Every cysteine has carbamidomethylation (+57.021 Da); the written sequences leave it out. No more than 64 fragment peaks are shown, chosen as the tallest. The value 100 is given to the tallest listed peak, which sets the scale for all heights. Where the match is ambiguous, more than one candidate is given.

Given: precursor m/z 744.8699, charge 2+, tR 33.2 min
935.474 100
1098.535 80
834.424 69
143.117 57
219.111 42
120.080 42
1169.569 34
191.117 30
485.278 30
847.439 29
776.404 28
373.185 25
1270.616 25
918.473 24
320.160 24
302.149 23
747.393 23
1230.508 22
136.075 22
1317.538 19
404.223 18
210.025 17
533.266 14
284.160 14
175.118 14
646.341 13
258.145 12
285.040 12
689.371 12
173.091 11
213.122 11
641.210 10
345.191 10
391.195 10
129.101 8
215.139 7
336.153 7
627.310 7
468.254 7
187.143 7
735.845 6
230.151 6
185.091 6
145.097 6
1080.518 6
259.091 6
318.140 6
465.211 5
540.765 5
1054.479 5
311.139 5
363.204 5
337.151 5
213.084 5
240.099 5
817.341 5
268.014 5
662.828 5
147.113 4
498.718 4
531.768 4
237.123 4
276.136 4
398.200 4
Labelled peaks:
120.080	immonium F
136.075	immonium Y
145.097	int. AT-CO
173.091	int. AT
175.118	y1
187.143	int. TI-CO
191.117	a2
215.139	int. TI
219.111	b2
302.149	b3-H2O
320.160	b3
336.153	int. TAY
373.185	b4-H2O
391.195	b4
404.223	y4
533.266	y5
540.765	y10-H2O^2+
646.341	y6
747.393	y7
834.424	y8
935.474	y9
1080.518	y10-H2O
1098.535	y10
1169.569	y11
1270.616	y12
Putative IDs:
1. FATAYTSTIEGTAR (prob. 99%)
Precursor mass error: -0.3 ppm
Cleavages seen: 10 of 13
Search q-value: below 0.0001
Source protein: Dynamin-1-like protein drp-1 (drp-1, Q8WQC9)
Precursor neutral mass: 1487.725 Da

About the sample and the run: Source organism: Caenorhabditis elegans. enzyme=trypsin. Fragment spectra were generated by HCD and measured on Orbitrap Exploris 480.